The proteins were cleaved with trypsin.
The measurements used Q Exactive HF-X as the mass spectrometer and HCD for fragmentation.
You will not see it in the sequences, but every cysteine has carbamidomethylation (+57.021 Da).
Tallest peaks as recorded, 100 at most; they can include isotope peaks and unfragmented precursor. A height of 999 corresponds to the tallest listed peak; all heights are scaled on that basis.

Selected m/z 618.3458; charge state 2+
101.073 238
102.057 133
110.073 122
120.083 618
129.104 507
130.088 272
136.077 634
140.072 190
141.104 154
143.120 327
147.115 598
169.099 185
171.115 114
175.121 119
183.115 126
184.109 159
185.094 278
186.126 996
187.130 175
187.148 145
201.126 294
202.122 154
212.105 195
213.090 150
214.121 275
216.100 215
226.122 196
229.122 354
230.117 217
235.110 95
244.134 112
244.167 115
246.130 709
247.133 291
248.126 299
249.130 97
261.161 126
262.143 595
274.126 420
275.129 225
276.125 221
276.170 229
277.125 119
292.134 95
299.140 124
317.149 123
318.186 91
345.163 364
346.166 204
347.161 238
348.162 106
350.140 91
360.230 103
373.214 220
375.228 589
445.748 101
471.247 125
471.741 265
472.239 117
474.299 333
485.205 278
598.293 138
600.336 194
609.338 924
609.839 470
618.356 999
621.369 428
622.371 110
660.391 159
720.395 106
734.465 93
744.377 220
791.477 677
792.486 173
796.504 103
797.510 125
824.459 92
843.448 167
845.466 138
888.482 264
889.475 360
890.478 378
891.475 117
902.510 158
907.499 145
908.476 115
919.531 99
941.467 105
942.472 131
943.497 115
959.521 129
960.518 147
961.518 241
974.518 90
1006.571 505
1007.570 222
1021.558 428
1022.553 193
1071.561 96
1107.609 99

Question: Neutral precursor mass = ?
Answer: That works out to 1234.677 Da: (m/z − 1.00728) × 2.

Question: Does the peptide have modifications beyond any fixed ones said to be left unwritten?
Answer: No reportable modification.

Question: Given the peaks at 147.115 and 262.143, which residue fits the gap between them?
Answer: The spacing of 115.028 matches aspartate (D), whose residue mass is 115.027.

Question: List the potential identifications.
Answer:
#1 QTSQGLFVLDK [near certain]

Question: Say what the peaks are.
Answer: 101.073 is a_1 | 120.083 is F immonium | 129.104 is y_1-H2O | 130.088 is y_1-NH3 | 147.115 is y_1 | 202.122 is a_2 | 212.105 is b_2-H2O | 213.090 is b_2-NH3 | 230.117 is b_2 | 244.134 is y_2-H2O | 262.143 is y_2 | 299.140 is b_3-H2O | 317.149 is b_3 | 318.186 is int(GLF) | 360.230 is int(LFV) | 375.228 is y_3 | 474.299 is y_4 | 485.205 is b_5-NH3 | 598.293 is b_6-NH3 | 609.338 is precursor-H2O++ | 609.839 is precursor-H2O++ 13C | 621.369 is y_5 | 622.371 is y_5 13C | 744.377 is b_7-H2O | 791.477 is y_7 | 792.486 is y_7 13C | 843.448 is b_8-H2O | 902.510 is y_8-NH3 | 919.531 is y_8 | 1006.571 is y_9 | 1007.570 is y_9 13C | 1071.561 is b_10-H2O | 1107.609 is y_10

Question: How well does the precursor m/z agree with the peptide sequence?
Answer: We calculate m/z 618.3352, so the error is +17.2 ppm.

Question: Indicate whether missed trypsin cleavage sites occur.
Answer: None were missed.

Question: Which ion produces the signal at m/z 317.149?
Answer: The annotation at m/z 317.149 is b_3, which stands for the first 3 residues (QTS), charge 1+.

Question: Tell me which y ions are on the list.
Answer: y1, y2, y3, y4, y5, y7, y8, y9 and y10.